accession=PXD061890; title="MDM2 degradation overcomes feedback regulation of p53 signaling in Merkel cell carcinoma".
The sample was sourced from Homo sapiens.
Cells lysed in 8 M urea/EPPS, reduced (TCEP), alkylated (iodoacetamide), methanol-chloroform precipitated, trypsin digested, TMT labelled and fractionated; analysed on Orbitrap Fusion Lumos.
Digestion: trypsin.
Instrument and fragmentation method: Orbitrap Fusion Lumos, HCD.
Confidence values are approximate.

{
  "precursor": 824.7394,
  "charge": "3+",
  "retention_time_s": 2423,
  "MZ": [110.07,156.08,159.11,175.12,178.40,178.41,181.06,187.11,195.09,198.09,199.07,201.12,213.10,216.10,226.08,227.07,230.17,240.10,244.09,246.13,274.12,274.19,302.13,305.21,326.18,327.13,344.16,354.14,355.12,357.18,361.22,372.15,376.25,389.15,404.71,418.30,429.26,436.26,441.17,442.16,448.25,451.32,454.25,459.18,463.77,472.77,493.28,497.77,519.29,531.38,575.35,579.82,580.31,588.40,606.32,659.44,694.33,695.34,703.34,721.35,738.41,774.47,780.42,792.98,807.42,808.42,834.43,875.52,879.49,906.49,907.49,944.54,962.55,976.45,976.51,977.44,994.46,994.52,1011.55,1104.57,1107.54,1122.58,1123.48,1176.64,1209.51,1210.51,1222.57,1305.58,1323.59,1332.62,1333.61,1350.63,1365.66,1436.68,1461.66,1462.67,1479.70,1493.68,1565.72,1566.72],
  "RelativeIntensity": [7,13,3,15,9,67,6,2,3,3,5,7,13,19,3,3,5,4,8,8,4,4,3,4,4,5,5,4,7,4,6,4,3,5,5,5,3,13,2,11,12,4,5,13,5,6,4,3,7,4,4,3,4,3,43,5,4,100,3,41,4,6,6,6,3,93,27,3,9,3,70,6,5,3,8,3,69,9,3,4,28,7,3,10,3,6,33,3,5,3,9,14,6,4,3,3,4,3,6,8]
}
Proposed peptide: (+304.21)-MGSDLVSQQDIC(+57.02)IDSASSVR
Conf.: 99%
Elemental formula: C94[13C]7H171N27[15N]2O38S2 | Calculated monoisotopic mass: 2471.1957 Da | Precursor error: +0.3 ppm | Matched intensity: 70% | Bond coverage: 19 of 19 | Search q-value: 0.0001 | Protein match: Caspase activity and apoptosis inhibitor 1 (CAAP1, Q9H8G2) | Organism: Homo sapiens | Residues the ladder does not order: none
Ions assigned:
159.11 → int(VS-CO)
175.12 → y1
187.11 → int(VS)
198.09 → int(SQ-H2O)
216.10 → int(SQ)
244.09 → int(QD)
246.13 → int(IC(+57.02)-CO)
274.12 → int(IC(+57.02))
274.19 → y2
305.21 → cleaved tag
344.16 → int(SQQ)
357.18 → int(QDI)
361.22 → y3
372.15 → int(QQD)
389.15 → int(DIC(+57.02))
436.26 → b1
448.25 → y4
459.18 → int(SQQD)
493.28 → b2
519.29 → y5
580.31 → b3
606.32 → y6
695.34 → b4
703.34 → y7-H2O
721.35 → y7
780.42 → a5
808.42 → b5
834.43 → y8
879.49 → a6
907.49 → b6
976.45 → y9-H2O
976.51 → b7-H2O
977.44 → y9-NH3
994.46 → y9
994.52 → b7
1104.57 → b8-H2O
1107.54 → y10
1122.58 → b8
1222.57 → y11
1332.62 → y12-H2O
1333.61 → y12-NH3
1350.63 → y12
1365.66 → b10
1461.66 → y13-NH3
1462.67 → y13-NH3 M+1
1565.72 → y14
1566.72 → y14 M+1